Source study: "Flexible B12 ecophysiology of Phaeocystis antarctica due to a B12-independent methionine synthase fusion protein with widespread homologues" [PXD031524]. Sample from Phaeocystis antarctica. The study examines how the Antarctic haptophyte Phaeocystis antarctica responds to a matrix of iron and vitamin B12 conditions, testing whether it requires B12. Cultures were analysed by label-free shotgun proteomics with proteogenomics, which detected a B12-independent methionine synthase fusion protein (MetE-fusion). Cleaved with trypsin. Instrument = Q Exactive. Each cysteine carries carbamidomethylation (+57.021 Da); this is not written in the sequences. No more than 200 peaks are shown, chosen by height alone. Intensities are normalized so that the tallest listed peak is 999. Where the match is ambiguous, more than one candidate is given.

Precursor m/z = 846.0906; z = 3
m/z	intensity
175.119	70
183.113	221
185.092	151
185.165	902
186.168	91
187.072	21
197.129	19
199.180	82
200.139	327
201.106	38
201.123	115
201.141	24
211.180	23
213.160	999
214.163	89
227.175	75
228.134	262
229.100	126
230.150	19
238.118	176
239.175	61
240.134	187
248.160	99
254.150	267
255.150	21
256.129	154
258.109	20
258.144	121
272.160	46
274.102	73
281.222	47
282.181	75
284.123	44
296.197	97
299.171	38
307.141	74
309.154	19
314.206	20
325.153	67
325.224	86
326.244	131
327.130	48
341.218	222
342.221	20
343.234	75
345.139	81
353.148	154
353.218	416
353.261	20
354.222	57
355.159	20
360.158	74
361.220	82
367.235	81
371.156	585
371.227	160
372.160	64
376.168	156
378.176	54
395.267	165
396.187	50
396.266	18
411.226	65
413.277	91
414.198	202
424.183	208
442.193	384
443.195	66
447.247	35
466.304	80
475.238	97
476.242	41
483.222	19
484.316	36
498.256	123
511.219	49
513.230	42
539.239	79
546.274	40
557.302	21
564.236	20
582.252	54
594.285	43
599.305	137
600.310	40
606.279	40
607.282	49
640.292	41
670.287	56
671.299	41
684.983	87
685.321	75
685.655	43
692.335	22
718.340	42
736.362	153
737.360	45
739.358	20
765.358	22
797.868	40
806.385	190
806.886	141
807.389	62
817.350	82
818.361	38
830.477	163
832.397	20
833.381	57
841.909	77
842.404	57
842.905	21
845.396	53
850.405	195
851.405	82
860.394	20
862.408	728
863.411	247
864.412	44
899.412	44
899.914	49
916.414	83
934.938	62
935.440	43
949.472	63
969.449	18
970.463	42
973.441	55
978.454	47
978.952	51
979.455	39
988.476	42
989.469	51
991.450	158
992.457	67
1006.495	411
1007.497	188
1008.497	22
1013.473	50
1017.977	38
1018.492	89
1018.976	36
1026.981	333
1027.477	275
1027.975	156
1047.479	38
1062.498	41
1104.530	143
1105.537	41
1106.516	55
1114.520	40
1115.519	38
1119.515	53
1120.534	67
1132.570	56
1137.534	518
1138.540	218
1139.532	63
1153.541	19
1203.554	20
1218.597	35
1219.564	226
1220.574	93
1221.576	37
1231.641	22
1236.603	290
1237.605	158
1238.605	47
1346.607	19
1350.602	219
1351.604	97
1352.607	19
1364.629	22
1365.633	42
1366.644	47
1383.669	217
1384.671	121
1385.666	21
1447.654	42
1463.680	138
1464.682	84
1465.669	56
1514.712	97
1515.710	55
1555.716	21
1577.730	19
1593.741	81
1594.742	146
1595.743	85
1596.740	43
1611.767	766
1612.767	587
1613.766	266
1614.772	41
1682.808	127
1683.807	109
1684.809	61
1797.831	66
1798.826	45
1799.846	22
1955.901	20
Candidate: VIISAPSADAPMFVMGVNHTSYTK
Reliability: almost certain
PTMs: none
Chemical formula: C113H178N28O34S2
Mass error: -0.1 ppm
Matched intensity: 63%
Cleavages seen: 21 of 23
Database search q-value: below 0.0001
Source protein: Glyceraldehyde-3-phosphate dehydrogenase (PANT1444_LOCUS10261, A0A7S0ELY2)
Location: 121-144
Observed mass: 2535.250 Da
Identified fragments: 183.113 -> internal IS-H2O; 185.092 -> internal PS; 185.165 -> a2; 186.168 -> a2 isotope; 187.072 -> internal AD; 199.180 -> internal II-CO; 201.106 -> internal PM-CO; 201.123 -> internal IS; 213.160 -> b2; 214.163 -> b2 isotope; 227.175 -> internal II; 229.100 -> internal PM; 230.150 -> y2-H2O; 238.118 -> internal SAP-H2O; 248.160 -> y2; 254.150 -> internal ISA-H2O; 255.150 -> internal ISA-H2O isotope; 256.129 -> internal SAP; 258.109 -> internal ADA; 272.160 -> internal ISA; 274.102 -> internal SAD; 284.123 -> internal DAP; 296.197 -> internal IIS-H2O; 314.206 -> internal IIS; 326.244 -> b3; 345.139 -> internal SADA; 355.159 -> internal ADAP; 371.156 -> internal PSAD; 372.160 -> internal PSAD isotope; 376.168 -> internal PMF; 395.267 -> b4-H2O; 396.266 -> b4-H2O isotope; 411.226 -> y3; 413.277 -> b4; 442.193 -> internal PSADA; 443.195 -> internal PSADA isotope; 466.304 -> b5-H2O; 475.238 -> y8 2+; 484.316 -> b5; 498.256 -> y4; 599.305 -> y5; 600.310 -> y5 isotope; 606.279 -> internal PMFVM; 692.335 -> y12 2+; 736.362 -> y6; 737.360 -> y6 isotope; 797.868 -> y14-NH3 2+; 806.385 -> y14 2+; 806.886 -> y14 2+ isotope; 807.389 -> y14 2+ 2nd isotope; 832.397 -> y7-H2O; 833.381 -> y7-NH3; 841.909 -> y15 2+; 842.404 -> y15 2+ isotope; 842.905 -> y15 2+ 2nd isotope; 850.405 -> y7; 851.405 -> y7 isotope; 899.412 -> y16 2+; 899.914 -> y16 2+ isotope; 934.938 -> y17 2+; 935.440 -> y17 2+ isotope; 949.472 -> y8; 969.449 -> y18-H2O 2+; 978.454 -> y18 2+; 978.952 -> y18 2+ isotope; 979.455 -> y18 2+ 2nd isotope; 988.476 -> y9-H2O; 989.469 -> y9-NH3; 1006.495 -> y9; 1007.497 -> y9 isotope; 1008.497 -> y9 2nd isotope; 1017.977 -> y19-H2O 2+; 1026.981 -> y19 2+; 1027.477 -> y19 2+ isotope; 1027.975 -> y19 2+ 2nd isotope; 1062.498 -> y20 2+; 1119.515 -> y10-H2O; 1137.534 -> y10; 1138.540 -> y10 isotope; 1153.541 -> y22-H2O 2+; 1218.597 -> y11-H2O; 1236.603 -> y11; 1237.605 -> y11 isotope; 1238.605 -> y11 2nd isotope; 1366.644 -> y12-NH3; 1383.669 -> y12; 1384.671 -> y12 isotope; 1385.666 -> y12 2nd isotope; 1514.712 -> y13; 1515.710 -> y13 isotope; 1593.741 -> y14-H2O; 1594.742 -> y14-NH3; 1595.743 -> y14-NH3 isotope; 1596.740 -> y14-NH3 2nd isotope; 1611.767 -> y14; 1612.767 -> y14 isotope; 1613.766 -> y14 2nd isotope; 1614.772 -> y14 3rd isotope; 1682.808 -> y15; 1683.807 -> y15 isotope; 1684.809 -> y15 2nd isotope; 1797.831 -> y16; 1798.826 -> y16 isotope; 1955.901 -> y18
Likely interfering peptide: NILMDLEPGTMDSVR/2 at m/z 845.91, with 175.119 -> y1; 228.134 -> b2; 341.218 -> b3; 361.220 -> y3; 607.282 -> y5; 765.358 -> y7; 862.408 -> y8; 991.450 -> y9; 1104.530 -> y10; 1219.564 -> y11; 1350.602 -> y12; 1463.680 -> y13